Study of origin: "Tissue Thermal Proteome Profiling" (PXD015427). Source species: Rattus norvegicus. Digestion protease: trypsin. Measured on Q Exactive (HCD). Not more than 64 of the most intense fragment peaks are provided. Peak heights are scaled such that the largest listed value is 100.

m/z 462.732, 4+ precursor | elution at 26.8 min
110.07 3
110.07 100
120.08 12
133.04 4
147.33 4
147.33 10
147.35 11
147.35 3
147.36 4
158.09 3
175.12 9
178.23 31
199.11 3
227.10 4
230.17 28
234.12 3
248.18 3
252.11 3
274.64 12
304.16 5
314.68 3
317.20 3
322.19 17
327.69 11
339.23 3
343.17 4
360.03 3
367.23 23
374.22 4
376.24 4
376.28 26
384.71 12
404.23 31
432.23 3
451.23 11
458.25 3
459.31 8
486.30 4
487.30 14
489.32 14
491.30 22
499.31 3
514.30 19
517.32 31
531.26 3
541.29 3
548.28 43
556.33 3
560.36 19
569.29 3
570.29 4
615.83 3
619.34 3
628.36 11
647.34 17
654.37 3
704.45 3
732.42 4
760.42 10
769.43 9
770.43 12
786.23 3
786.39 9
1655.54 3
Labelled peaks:
175.12  y1 +R
322.19  y2 +F
451.23  y3 +E
548.28  y4 +P
274.64  y4++
343.17  y5++ +H
786.39  y6 +T
317.20  b1 +[TMT6plex]-S
404.23  b2 +S
517.32  b3 +I
654.37  b4 +H
327.69  b4++
384.71  b5++ +N
458.25  b6++ +F
158.09  y1-NH3
531.26  y4-NH3
499.31  b3-H2O
376.24  a2
489.32  a3
199.11  internal PE-CO
227.10  internal PE
252.11  internal HN
110.07  immonium H
120.08  immonium F
230.17  whole tag
Hits:
1. [TMT6plex]-SSIHNFM[Oxidation]THPEFR [0.99]
Modified residues: a TMT 6/10/11-plex tag on the N-terminus and oxidation on M7 | Chemical formula: C79[13C]4H123N22[15N]O23S | Theoretical neutral mass: 1846.8987 Da | Explained intensity: 54% | Cleavages seen: 12 of 12 | Source protein: Plasma membrane calcium-transporting ATPase 1 (Atp2b1, P11505) | Protein's organism: Rattus norvegicus | Order not shown by the fragments: none